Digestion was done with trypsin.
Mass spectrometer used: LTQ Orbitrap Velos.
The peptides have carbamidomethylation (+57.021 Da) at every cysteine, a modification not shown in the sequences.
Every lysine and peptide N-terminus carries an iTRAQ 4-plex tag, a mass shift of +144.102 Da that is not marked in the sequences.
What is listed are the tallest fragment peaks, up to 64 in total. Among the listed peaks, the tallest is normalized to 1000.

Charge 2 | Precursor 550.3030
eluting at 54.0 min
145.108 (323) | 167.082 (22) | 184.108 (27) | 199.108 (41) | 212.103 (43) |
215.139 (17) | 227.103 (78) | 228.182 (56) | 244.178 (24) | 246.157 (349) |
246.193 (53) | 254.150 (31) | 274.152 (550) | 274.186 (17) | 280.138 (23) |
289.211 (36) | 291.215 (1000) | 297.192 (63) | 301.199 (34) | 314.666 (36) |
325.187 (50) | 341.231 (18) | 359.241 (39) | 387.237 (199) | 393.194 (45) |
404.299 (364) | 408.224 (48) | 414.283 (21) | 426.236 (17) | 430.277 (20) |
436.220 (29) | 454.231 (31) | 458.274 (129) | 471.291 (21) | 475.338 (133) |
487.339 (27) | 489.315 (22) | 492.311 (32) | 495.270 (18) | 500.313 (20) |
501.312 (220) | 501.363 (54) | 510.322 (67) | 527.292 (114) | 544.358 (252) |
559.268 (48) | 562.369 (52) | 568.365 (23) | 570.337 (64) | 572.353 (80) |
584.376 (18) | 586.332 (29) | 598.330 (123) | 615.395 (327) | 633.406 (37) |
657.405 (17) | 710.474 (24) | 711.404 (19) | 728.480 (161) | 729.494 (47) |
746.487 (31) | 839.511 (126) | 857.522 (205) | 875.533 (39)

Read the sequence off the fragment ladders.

The neutral mass is 1098.591 Da for the 2+ precursor at m/z 550.3030.

y ions in order from the C-terminus, measured from water plus a proton (19.018):
y1 291.215: +272.197 = K(+144.10)
y2 404.299: +113.084 = L/I
y3 475.338: +71.039 = A
Difference between MH+ and the last y ion: 624.26 = unidentified residues

b series from the N-terminal end, starting value H+ (1.007):
b1 274.152: +273.145 = E with the terminal +144.10
b2 387.237: +113.085 = L/I
b3 458.274: +71.037 = A

Given the precursor mass, the b ion at 458.274 and the y ion at 475.338 break bonds that are 166.99 apart: S(+79.97)

The sequence assigned to this spectrum is ELAS[Phospho]ALK, and its computed mass is 1098.593 Da. The masses do not tell L from I, so that choice is not read from the ladders.

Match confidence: 0.85
Runners-up: ELAS[Phospho]AIK - 0.10
Peaks accounted for (best match): y1 291.215, y2 404.299, y3 475.338, b1 274.152, b2 387.237, b3 458.274, y1-NH3 274.186, y4-H3PO4 544.358, y5-H3PO4 615.395, y6-H3PO4 728.480, b4-H3PO4 527.292, b5-H3PO4 598.330, a1 246.157, a2 359.241, a3 430.277, precursor-H3PO4(2+) 501.312, cleaved tag 145.108